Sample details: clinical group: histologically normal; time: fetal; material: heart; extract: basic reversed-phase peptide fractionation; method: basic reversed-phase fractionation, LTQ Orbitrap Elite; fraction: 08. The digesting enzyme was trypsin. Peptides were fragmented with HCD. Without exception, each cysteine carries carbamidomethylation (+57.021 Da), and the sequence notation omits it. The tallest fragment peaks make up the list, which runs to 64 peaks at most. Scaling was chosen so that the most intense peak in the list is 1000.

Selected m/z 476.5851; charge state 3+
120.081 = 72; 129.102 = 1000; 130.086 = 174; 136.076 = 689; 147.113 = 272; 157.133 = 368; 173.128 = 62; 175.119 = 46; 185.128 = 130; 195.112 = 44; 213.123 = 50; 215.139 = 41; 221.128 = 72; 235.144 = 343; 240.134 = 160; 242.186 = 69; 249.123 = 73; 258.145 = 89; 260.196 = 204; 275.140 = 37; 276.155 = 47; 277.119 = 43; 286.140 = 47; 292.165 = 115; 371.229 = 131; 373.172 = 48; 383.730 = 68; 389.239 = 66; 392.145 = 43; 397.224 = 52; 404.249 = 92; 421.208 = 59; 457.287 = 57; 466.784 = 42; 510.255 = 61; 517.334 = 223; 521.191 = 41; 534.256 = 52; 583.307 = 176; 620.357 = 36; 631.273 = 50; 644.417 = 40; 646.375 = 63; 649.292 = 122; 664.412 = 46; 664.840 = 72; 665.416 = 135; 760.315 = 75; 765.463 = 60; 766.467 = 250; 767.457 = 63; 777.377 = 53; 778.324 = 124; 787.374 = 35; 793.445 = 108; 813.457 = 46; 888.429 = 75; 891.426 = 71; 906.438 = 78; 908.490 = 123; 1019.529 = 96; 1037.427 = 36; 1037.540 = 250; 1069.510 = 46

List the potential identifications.
  VYKEDFEKEIK [secure]

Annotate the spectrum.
{"120.081": "immonium F", "129.102": "y1-H2O", "130.086": "y1-NH3", "136.076": "immonium Y", "147.113": "y1", "235.144": "a2", "242.186": "y2-H2O", "260.196": "y2", "371.229": "y3-H2O", "373.172": "internal-KED", "389.239": "y3", "392.145": "internal-EDF", "397.224": "y6^2+", "421.208": "internal-YKE", "510.255": "y8-H2O^2+", "517.334": "y4", "534.256": "internal-FEKE", "583.307": "y9^2+", "646.375": "y5", "664.840": "y10^2+", "793.445": "y6"}

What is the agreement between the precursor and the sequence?
The calculated m/z comes out at 476.5854, for an error of -0.6 ppm.